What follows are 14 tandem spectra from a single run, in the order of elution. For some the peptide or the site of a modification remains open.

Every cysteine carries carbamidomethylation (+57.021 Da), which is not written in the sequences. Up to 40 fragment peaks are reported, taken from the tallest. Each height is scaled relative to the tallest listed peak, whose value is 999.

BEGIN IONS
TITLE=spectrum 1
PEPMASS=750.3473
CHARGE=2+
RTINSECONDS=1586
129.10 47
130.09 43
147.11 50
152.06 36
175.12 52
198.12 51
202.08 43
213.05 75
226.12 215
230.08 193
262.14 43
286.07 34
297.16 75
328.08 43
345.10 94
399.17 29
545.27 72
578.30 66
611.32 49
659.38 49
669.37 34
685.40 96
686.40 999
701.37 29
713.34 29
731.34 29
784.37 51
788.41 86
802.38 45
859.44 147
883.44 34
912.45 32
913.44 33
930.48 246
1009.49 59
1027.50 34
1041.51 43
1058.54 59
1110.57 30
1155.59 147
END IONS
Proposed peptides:
1. NDDPQAASRPWDK, 0.99
Calculated mass: 1498.6801 Da
Intensity explained: 55%
Taxon: Proteus mirabilis
Precursor neutral mass: 1498.680 Da
Peak labels: 147.11 y1 +K, 262.14 y2 +D, 545.27 y4 +PW, 701.37 y5 +R, 788.41 y6 +S, 859.44 y7 +A, 930.48 y8 +A, 1058.54 y9 +Q, 1155.59 y10 +P, 578.30 y10++, 230.08 b2 +ND, 345.10 b3 +D, 129.10 y1-H2O, 130.09 y1-NH3, 913.44 y8-NH3, 1041.51 y9-NH3, 213.05 b2-NH3, 328.08 b3-NH3, 202.08 a2, 198.12 int PQ-CO, 226.12 int PQ, 297.16 int PQA, 399.17 int PWD, 611.32 int PQAASR

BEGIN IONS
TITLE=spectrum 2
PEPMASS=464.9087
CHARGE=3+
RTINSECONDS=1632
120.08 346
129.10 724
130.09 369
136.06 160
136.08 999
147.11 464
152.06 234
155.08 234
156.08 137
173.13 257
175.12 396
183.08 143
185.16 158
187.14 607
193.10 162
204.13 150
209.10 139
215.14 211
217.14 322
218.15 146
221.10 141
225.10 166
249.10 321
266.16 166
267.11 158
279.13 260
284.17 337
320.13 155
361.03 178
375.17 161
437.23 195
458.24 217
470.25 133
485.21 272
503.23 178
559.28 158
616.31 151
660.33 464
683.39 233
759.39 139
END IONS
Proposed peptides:
1. QAGYTLVTTSSHK, 0.99
Calculated mass: 1391.7045 Da
Intensity explained: 43%
Taxon: Proteus mirabilis
Precursor neutral mass: 1391.704 Da
Peak labels: 147.11 y1 +K, 284.17 y2 +H, 458.24 y4 +SS, 559.28 y5 +T, 660.33 y6 +T, 759.39 y7 +V, 129.10 y1-H2O, 130.09 y1-NH3, 266.16 y2-H2O, 183.08 b2-NH3, 503.23 b5-H2O, 616.31 b6-H2O, 136.08 imm Y

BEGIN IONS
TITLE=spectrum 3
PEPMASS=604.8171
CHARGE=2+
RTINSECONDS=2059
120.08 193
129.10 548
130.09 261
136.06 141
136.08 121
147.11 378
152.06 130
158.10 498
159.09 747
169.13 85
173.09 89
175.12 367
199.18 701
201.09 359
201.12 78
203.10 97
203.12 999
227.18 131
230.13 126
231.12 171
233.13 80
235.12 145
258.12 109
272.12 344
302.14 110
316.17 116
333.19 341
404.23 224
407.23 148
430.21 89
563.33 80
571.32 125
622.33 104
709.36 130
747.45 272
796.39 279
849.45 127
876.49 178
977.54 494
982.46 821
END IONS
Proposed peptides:
1. LIGESSGQVYR, 0.99
Calculated mass: 1207.6197 Da
Intensity explained: 25%
Taxon: Proteus mirabilis
Precursor neutral mass: 1207.620 Da
Peak labels: 175.12 y1 +R, 622.33 y5, 709.36 y6 +S, 796.39 y7 +S, 982.46 y9 +GE, 227.18 b2 +LI, 199.18 a2, 136.08 imm Y

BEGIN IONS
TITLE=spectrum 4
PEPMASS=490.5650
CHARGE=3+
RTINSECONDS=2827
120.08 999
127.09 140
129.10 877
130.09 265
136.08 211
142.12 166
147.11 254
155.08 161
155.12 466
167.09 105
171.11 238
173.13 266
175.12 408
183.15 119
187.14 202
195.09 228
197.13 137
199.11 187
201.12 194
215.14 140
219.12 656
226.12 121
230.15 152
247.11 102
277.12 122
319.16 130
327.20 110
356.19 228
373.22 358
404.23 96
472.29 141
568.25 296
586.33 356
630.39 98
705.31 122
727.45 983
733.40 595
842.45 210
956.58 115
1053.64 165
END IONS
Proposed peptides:
1. HGPFEHFEGLGDK, 0.90
Calculated mass: 1468.6735 Da
Intensity explained: 30%
Taxon: Proteus mirabilis
Precursor neutral mass: 1468.673 Da
Peak labels: 147.11 y1 +K, 319.16 y3 +GD, 195.09 b2 +HG, 568.25 b5 +PFE, 705.31 b6 +H, 129.10 y1-H2O, 130.09 y1-NH3, 167.09 a2, 120.08 imm F
Looks chimeric with: ITVTPTKPLITQR (3+), giving 175.12 y1, 215.14 b2, 404.23 y3, 630.39 y5, 727.45 y6, 1053.64 y9

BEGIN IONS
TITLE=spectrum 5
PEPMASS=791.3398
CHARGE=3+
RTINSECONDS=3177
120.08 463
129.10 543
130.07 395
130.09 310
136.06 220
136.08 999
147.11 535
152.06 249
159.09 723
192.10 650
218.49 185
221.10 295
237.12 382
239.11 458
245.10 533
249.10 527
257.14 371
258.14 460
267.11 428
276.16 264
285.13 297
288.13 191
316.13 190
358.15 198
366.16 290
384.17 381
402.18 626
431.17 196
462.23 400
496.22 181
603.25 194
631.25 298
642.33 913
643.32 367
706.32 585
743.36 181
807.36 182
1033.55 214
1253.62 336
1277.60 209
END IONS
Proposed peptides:
1. YTHFDSGSHGFNSQTPM[Oxidation]WEK, 0.90
Calculated mass: 2370.9964 Da
Intensity explained: 60%
Taxon: Proteus mirabilis
Precursor neutral mass: 2370.998 Da
Peak labels: 147.11 y1 +K, 276.16 y2 +E, 462.23 y3 +W, 706.32 y5 +PM[Oxidation], 402.18 b3 +YTH, 129.10 y1-H2O, 130.09 y1-NH3, 258.14 y2-H2O, 384.17 b3-H2O, 237.12 a2, 221.10 int TH-H2O, 239.11 int TH, 245.10 int PM[Oxidation], 257.14 int HF-CO, 285.13 int HF, 288.13 int WE-CO, 316.13 int WE, 431.17 int PM[Oxidation]W, 120.08 imm F, 136.08 imm Y, 159.09 imm W

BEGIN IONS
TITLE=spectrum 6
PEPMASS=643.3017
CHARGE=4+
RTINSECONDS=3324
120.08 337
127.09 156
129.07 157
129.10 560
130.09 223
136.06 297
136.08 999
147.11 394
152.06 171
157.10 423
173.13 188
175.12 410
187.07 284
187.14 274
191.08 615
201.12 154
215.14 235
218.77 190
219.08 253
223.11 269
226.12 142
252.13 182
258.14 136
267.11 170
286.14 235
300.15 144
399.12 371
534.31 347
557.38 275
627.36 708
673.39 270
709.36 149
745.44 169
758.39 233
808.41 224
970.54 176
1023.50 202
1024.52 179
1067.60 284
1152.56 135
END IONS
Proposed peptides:
1. VGEISSYNASLCHEHQMPLNQR, 0.90
Calculated mass: 2569.1802 Da
Intensity explained: 35%
Taxon: Proteus mirabilis
Precursor neutral mass: 2569.178 Da
Peak labels: 175.12 y1 +R, 627.36 y5, 758.39 y6 +M, 1152.56 y9 +EHQ, 157.10 b2 +VG, 286.14 b3 +E, 129.10 a2, 258.14 a3, 300.15 int GEI, 136.08 imm Y

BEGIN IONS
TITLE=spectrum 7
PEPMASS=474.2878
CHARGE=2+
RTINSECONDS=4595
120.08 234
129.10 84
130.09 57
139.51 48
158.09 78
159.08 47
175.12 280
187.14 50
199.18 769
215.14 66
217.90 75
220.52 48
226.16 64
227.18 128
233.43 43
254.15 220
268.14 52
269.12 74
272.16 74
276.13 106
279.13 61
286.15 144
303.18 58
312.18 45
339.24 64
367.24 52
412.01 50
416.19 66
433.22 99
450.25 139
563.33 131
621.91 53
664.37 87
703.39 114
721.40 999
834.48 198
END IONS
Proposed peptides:
1. LLGTLFQR, 0.99
Calculated mass: 946.5600 Da
Intensity explained: 82%
Taxon: Proteus mirabilis
Precursor neutral mass: 946.561 Da
Peak labels: 175.12 y1 +R, 303.18 y2 +Q, 450.25 y3 +F, 563.33 y4 +L, 664.37 y5 +T, 721.40 y6 +G, 834.48 y7 +L, 227.18 b2 +LL, 158.09 y1-NH3, 286.15 y2-NH3, 433.22 y3-NH3, 703.39 y6-H2O, 367.24 b4-H2O, 199.18 a2, 159.08 int GT, 187.14 int TL-CO, 215.14 int TL, 254.15 int LGT-H2O, 272.16 int LGT, 276.13 int FQ, 120.08 imm F

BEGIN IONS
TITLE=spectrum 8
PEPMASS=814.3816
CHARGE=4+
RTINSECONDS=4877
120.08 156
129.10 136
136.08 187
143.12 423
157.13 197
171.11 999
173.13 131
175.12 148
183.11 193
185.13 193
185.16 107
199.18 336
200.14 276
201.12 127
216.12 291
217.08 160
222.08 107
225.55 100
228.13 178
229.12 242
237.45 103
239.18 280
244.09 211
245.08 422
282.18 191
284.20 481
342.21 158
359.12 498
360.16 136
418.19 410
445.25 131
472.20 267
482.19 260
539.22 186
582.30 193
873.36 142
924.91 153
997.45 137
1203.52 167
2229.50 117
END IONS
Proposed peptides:
1. VAILDENISQDAHPALYHHQEYIDM[Oxidation]CR, 0.60
Precursor neutral mass: 3253.497 Da
Peak labels: 175.12 y1 +R, 482.19 y3 +M[Oxidation]C, 873.36 y6 +YID, 924.91 y14++, 171.11 b2 +VA, 284.20 b3 +I, 418.19 y3-CH4SO, 1203.52 y9-CH4SO, 143.12 a2, 282.18 int PAL, 342.21 int ILD, 359.12 int DEN, 472.20 int LDEN, 539.22 int YIDM[Oxidation], 136.08 imm Y

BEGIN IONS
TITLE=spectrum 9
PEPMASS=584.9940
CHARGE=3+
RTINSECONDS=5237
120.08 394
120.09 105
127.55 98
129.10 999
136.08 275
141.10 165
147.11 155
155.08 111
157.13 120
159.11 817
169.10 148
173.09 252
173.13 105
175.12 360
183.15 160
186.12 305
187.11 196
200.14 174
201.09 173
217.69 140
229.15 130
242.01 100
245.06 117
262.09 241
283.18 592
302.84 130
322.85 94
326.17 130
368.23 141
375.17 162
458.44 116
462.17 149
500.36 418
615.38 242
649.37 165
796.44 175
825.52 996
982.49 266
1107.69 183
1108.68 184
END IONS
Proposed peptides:
1. AEM[Oxidation]NIAPGKPLDVILR, 0.90
Calculated mass: 1751.9604 Da
Intensity explained: 37%
Taxon: Proteus mirabilis
Precursor neutral mass: 1751.960 Da
Peak labels: 175.12 y1 +R, 500.36 y4 +VIL, 615.38 y5 +D, 825.52 y7 +PL, 1107.69 y10 +PGK, 201.09 b2 +AE, 462.17 b4 +M[Oxidation]N, 173.09 a2, 283.18 int PGK, 326.17 int PLD, 375.17 int M[Oxidation]NI

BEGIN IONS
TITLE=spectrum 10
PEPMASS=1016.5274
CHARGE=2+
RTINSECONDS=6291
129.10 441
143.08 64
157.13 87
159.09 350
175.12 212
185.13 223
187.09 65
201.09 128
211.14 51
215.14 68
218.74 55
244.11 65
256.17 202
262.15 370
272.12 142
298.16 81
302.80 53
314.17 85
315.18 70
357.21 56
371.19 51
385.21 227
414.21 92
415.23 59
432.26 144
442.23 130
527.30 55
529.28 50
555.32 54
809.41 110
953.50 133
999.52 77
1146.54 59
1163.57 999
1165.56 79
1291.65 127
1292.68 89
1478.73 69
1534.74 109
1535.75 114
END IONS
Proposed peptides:
1. IAAELGWKPQETFESGIR, 0.99
Calculated mass: 2031.0425 Da
Intensity explained: 65%
Taxon: Proteus mirabilis
Precursor neutral mass: 2031.040 Da
Peak labels: 175.12 y1 +R, 432.26 y4 +SGI, 809.41 y7 +TFE, 1163.57 y10 +PQE, 1291.65 y11 +K, 1534.74 y13 +GW, 185.13 b2 +IA, 256.17 b3 +A, 385.21 b4 +E, 555.32 b6 +LG, 415.23 y4-NH3, 1146.54 y10-NH3, 157.13 a2, 143.08 int AA, 201.09 int AE, 244.11 int GW, 272.12 int AAE, 314.17 int AEL, 315.18 int WK, 371.19 int AELG, 159.09 imm W, 1535.75 y13 isotope

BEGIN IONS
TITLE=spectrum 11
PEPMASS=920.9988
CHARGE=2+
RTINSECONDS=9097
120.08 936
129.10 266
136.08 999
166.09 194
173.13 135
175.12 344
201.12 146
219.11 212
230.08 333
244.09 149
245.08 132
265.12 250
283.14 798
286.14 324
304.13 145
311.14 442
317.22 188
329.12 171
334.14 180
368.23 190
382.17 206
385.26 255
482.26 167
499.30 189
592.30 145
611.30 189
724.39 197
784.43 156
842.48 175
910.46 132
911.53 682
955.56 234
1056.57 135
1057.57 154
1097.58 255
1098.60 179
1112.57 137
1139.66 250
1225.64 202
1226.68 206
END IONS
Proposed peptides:
1. LGDESLSPALEAELVGLK, 0.90
Calculated mass: 1839.9830 Da
Intensity explained: 11%
Taxon: Proteus mirabilis
Precursor neutral mass: 1839.983 Da
Peak labels: 317.22 y3 +GLK, 1139.66 y11, 1226.68 y12 +S, 286.14 b3 +LGD, 129.10 y1-H2O

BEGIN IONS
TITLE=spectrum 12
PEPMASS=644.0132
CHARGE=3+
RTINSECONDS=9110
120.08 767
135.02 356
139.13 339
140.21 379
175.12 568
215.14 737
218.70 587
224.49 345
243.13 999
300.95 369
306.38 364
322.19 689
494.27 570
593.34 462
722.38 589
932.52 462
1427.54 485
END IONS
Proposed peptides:
1. LAHIMFGPEVIEVATFR, 0.90
Calculated mass: 1929.0182 Da
Intensity explained: 59%
Taxon: Proteus mirabilis
Precursor neutral mass: 1929.018 Da
Peak labels: 175.12 y1 +R, 494.27 y4 +ATF, 593.34 y5 +V, 722.38 y6 +E, 322.19 b3 +LAH, 215.14 int IE-CO, 243.13 int IE, 120.08 imm F

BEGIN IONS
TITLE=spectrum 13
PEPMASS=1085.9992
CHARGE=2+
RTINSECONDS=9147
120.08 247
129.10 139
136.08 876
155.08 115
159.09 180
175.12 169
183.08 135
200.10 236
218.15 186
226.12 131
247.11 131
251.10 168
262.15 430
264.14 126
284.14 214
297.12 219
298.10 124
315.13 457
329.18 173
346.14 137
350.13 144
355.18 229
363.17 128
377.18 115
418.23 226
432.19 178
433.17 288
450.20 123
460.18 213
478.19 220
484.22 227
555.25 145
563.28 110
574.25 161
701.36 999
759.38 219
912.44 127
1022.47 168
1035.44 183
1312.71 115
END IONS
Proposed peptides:
1. QADYIWFNGEM[Oxidation]VPWAEAK, 0.90
Calculated mass: 2169.9830 Da
Intensity explained: 67%
Taxon: Proteus mirabilis
Precursor neutral mass: 2169.984 Da
Peak labels: 218.15 y2 +AK, 418.23 y4 +AE, 701.36 y6 +PW, 200.10 b2 +QA, 315.13 b3 +D, 478.19 b4 +Y, 129.10 y1-H2O, 329.18 y3-H2O, 183.08 b2-NH3, 297.12 b3-H2O, 298.10 b3-NH3, 460.18 b4-H2O, 574.25 b5-NH3, 450.20 a4, 247.11 int M[Oxidation]V, 284.14 int PW, 350.13 int ADY, 355.18 int PWA, 484.22 int PWAE, 555.25 int PWAEA, 120.08 imm F, 136.08 imm Y, 159.09 imm W

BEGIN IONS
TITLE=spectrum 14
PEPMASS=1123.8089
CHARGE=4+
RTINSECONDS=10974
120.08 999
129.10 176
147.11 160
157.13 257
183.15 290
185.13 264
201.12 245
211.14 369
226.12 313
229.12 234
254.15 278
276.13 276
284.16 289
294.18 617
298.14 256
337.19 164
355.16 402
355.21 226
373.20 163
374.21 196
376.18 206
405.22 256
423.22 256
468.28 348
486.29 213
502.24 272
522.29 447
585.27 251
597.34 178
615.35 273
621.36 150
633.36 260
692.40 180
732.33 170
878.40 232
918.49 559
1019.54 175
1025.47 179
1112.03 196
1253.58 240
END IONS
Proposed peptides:
1. ALTSLFPQEFTFQFLDIGTLPLYNQDDDDKTPEAVVEFK, 0.90
Calculated mass: 4491.2050 Da
Intensity explained: 74%
Taxon: Proteus mirabilis
Precursor neutral mass: 4491.206 Da
Peak labels: 147.11 y1 +K, 294.18 y2 +F, 423.22 y3 +E, 522.29 y4 +V, 621.36 y5 +V, 692.40 y6 +A, 918.49 y8 +PE, 1019.54 y9 +T, 1112.03 y19++, 185.13 b2 +AL, 373.20 b4 +TS, 486.29 b5 +L, 633.36 b6 +F, 129.10 y1-H2O, 405.22 y3-H2O, 468.28 b5-H2O, 615.35 b6-H2O, 157.13 a2, 183.15 int LP-CO, 201.12 int SL, 211.14 int LP, 226.12 int PQ, 229.12 int LD, 276.13 int FQ, 298.14 int PEA, 374.21 int PLY, 376.18 int FLD, 120.08 imm F

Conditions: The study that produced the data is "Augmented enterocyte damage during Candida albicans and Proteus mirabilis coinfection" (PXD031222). The study's record names Candida albicans and Proteus mirabilis HI4320. Pellets were bead-beaten in SDS lysis buffer; supernatants were concentrated on C4 SPE. Proteins were reduced, alkylated, acetone-precipitated and digested with trypsin/LysC. Nano-LC on a 50 cm C18 column, positive ESI, Q Exactive HF data-dependent Top15 HCD, label-free. Sample conditions: strain: HI4320; medium: KBM cell culture medium; treatment: none (unconditioned medium); time: 5 h. Digestion: trypsin. Spectra were acquired on Q Exactive HF.